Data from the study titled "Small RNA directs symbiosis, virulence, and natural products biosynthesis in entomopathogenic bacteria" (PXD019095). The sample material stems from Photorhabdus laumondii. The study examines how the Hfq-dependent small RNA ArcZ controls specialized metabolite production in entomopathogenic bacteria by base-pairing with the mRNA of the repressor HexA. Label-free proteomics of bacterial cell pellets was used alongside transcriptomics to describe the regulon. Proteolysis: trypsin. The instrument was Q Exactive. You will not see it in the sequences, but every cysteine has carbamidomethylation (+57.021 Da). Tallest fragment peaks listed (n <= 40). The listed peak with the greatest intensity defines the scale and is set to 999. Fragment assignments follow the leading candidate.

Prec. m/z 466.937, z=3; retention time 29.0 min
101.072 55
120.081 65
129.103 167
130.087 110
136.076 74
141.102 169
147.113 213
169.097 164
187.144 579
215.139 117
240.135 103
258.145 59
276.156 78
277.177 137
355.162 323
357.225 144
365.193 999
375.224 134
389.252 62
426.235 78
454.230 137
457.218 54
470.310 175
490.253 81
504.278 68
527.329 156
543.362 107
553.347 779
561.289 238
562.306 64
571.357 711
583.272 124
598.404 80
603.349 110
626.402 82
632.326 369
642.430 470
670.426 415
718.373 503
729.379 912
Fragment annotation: {"y_1": 147.113, "y_2": 276.156, "y_3": 375.224, "y_4": 490.253, "y_5": 561.289, "y_6": 632.326, "y_7": 729.379, "y_7(2+)": 365.193, "b_3": 357.225, "b_4": 470.310, "b_5": 571.357, "b_6": 670.426, "y_1-18": 129.103, "y_1-17": 130.087, "y_2-18": 258.145, "b_2-17(2+)": 120.081, "b_5-18": 553.347, "b_5-18(2+)": 277.177, "b_10-17(2+)": 504.278, "a_5": 543.362, "a_6": 642.430, "int PA-28": 141.102, "int PA": 169.097, "int TI-28": 187.144, "int TI": 215.139, "int PAA": 240.135, "int PAAD": 355.162, "int PAADV": 454.230, "int PAADVE": 583.272}
Proposed sequence: RVTITVPAADVEK [0.99]
PTMs: none | Chemical formula: C61H107N17O20 | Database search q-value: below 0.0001 | Source protein: Trigger factor (tig, Q7N0L2) | Residues: 14-26 | Measured neutral mass: 1397.789 Da | Order not fixed by the main ion series: R1-T3